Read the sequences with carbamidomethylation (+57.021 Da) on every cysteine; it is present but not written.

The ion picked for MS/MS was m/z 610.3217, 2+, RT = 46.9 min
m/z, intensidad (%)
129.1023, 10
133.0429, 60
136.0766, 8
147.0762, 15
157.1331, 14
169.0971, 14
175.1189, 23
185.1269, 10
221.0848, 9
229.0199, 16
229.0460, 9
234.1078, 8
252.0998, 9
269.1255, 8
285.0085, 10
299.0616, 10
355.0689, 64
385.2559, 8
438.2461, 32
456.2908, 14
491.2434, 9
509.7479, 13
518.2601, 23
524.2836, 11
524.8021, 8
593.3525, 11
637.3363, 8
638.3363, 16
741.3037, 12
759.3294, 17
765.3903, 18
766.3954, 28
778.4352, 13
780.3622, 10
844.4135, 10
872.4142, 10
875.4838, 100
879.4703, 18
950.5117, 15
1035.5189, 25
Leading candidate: ALCPANHAPLR
Confidence in the match: very high, 99%
Chemical formula: C52H86N18O14S
Monoisotopic mass: 1218.6292 Da
Cleavages seen: 7 of 10
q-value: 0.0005
Protein match: Catenin beta-1 (CTNNB1, P35222)
Neutral mass: 1218.629 Da
Residues whose order the peaks leave open: A1-L2, A5-N6, P9-L10
Peak labels:
175.1189: y1
385.2559: y3
456.2908: y4
593.3525: y5
778.4352: y7
875.4838: y8
438.2461: y8^2
1035.5189: y9
518.2601: y9^2
185.1269: b2
509.7479: y9-17^2
157.1331: a2
133.0429: imm. C(cam)

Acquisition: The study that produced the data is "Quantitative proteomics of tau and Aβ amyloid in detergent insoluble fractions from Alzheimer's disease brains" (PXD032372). Sample from Homo sapiens. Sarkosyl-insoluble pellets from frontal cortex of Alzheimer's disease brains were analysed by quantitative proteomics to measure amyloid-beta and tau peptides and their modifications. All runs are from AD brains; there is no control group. Sample details: material: frontal cortex; clinical group: Alzheimer's disease. Enzymatic digestion was performed using trypsin. Precursors were fragmented using HCD; instrument: Orbitrap Eclipse.